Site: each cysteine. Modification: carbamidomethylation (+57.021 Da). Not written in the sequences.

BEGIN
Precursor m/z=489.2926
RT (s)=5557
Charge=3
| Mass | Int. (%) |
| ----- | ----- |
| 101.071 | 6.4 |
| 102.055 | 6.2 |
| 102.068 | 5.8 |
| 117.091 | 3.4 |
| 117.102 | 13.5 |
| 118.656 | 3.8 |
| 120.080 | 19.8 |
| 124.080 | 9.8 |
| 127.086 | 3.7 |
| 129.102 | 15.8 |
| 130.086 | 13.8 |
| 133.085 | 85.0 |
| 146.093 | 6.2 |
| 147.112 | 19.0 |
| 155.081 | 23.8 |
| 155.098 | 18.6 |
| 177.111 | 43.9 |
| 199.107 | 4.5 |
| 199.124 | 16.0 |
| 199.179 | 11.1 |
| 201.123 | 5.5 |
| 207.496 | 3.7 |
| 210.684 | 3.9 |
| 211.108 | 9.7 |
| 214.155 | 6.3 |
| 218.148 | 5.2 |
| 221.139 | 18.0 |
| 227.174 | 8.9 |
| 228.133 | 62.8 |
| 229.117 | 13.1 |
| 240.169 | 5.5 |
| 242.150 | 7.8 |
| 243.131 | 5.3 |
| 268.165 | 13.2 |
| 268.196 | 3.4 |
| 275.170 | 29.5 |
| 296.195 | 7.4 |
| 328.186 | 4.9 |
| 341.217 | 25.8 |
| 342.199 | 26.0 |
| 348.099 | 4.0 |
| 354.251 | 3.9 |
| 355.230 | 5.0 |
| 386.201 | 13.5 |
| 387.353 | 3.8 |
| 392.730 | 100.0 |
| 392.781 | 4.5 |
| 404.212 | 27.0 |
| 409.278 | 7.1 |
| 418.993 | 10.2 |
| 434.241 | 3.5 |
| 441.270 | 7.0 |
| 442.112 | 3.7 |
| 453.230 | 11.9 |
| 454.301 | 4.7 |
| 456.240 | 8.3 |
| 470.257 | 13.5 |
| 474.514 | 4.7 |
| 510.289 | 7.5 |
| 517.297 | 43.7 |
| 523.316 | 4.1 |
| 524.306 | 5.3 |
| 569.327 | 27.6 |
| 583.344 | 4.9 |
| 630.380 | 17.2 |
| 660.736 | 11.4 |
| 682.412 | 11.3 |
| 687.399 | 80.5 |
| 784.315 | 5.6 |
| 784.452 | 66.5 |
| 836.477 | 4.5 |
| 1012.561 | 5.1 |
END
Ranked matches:
1. VQLLDLPGIIEGAK	confident, 99%
Chemical formula: C67H116N16O20; Share of listed intensity explained: 66%; Bond coverage: 12 of 13; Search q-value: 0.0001; Observed mass: 1464.856 Da; Order not shown by the fragments: V1-Q2
Explained peaks:
101.071: immonium Q
102.055: immonium E
127.086: int(PG-CO)
129.102: y1-H2O
130.086: y1-NH3
147.112: y1
155.081: int(PG)
199.179: int(LL-CO)
201.123: y2-NH3
211.108: b2-NH3
214.155: int(QL-CO)
218.148: y2
227.174: int(LL)
228.133: b2
229.117: int(LD)
242.150: int(QL)
243.131: int(IE)
268.165: int(LPG)
275.170: y3
341.217: b3
342.199: int(LLD)
355.230: int(QLL)
386.201: y4-H2O
392.730: y8²⁺
404.212: y4
454.301: b4
470.257: int(QLLD)
510.289: int(PGIIE)
517.297: y5
569.327: b5
630.380: y6
682.412: b6
687.399: y7
784.452: y8
836.477: b8
1012.561: y10

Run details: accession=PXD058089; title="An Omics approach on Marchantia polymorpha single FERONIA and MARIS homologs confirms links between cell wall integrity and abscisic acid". Source organism: Marchantia polymorpha. Recorded for this sample: run type: fraction series; material: thallus with rhizoids; pooled conditions: Tak-1, Tak-2, Mpfer-1, Mpmri-1; extract: strong cation exchange fractionation; fraction: SCX fraction 7. The protease used was trypsin. The peptide ions were fragmented by HCD; the mass spectrometer was Q Exactive Plus.